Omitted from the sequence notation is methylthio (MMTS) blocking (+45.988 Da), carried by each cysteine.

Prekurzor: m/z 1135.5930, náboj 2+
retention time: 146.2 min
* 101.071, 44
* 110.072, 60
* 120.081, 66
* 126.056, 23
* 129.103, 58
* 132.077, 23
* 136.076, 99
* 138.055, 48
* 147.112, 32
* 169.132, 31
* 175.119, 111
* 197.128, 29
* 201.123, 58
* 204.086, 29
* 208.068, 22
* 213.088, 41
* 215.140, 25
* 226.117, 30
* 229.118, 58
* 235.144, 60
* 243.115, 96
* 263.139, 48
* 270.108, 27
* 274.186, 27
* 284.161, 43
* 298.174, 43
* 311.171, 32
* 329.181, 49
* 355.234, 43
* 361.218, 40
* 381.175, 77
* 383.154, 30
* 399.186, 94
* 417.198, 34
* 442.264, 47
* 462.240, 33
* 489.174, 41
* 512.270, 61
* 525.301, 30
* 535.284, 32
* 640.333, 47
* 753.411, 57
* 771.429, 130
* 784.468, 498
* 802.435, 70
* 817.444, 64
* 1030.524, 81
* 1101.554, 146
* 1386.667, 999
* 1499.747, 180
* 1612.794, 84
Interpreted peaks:
* 175.119 = y1 +R
* 274.186 = y2 +V
* 361.218 = y3 +S
* 784.468 = y7
* 1030.524 = y9 +MD
* 1386.667 = y13
* 1499.747 = y14 +L
* 229.118 = b2 +DL
* 417.198 = b4 +TS
* 771.429 = b7 +IQL
* 399.186 = b4-H2O
* 512.270 = b5-H2O
* 640.333 = b6-H2O
* 753.411 = b7-H2O
* 201.123 = a2
* 197.128 = internal LT-H2O
* 213.088 = internal DP
* 215.140 = internal LT
* 298.174 = internal LPS
* 311.171 = internal PNV
* 329.181 = internal SIQ
* 355.234 = internal IQL
* 442.264 = internal SIQL
* 101.071 = imm(Q)
Best candidate: DLTSIQLLPSGDMDPNVLSVR
Estimated probability: 0.90
Modified residues: none
Theoretical neutral mass: 2269.1624 Da
Precursor error: +4.0 ppm
Matched intensity: 67%
Bond coverage: 9 of 20
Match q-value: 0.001
Precursor neutral mass: 2269.171 Da

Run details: The sample material stems from Gallus gallus. The digesting enzyme was trypsin. Analysis was carried out on Q Exactive.